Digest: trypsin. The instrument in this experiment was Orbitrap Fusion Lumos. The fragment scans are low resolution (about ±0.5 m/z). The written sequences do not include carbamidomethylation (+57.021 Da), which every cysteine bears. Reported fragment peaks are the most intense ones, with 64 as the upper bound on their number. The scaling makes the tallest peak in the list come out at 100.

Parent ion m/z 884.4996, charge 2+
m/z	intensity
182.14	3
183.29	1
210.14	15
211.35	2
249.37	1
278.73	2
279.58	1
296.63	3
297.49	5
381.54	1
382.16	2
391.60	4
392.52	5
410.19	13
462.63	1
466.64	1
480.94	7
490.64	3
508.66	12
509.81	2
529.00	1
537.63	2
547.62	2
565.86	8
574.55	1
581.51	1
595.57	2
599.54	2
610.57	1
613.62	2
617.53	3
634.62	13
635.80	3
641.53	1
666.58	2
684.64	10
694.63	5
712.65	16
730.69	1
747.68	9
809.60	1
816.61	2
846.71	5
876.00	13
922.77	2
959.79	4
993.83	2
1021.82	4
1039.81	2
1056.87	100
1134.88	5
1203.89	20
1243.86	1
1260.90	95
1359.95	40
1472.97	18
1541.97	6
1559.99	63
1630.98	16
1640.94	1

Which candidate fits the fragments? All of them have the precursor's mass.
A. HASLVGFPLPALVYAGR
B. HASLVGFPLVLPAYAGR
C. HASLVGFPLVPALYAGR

(B)
Looking at matched b and y ions, we get 17 for A, 21 for B and 19 for C.

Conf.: 99%
What each peak is: 634.62 -> y6 | 747.68 -> y7 +L | 846.71 -> y8 +V | 959.79 -> y9 +L | 1056.87 -> y10 +P | 1203.89 -> y11 +F | 1260.90 -> y12 +G | 1359.95 -> y13 +V | 1472.97 -> y14 +L | 1559.99 -> y15 +S | 1630.98 -> y16 +A | 508.66 -> b5 | 712.65 -> b7 +GF | 809.60 -> b8 +P | 922.77 -> b9 +L | 1021.82 -> b10 +V | 1134.88 -> b11 +L | 617.53 -> y6-NH3 | 1039.81 -> y10-NH3 | 1541.97 -> y15-H2O | 391.60 -> b4-H2O | 490.64 -> b5-H2O | 547.62 -> b6-H2O | 694.63 -> b7-H2O | 684.64 -> a7 | 509.81 -> b5 M+1 | 635.80 -> y6 M+1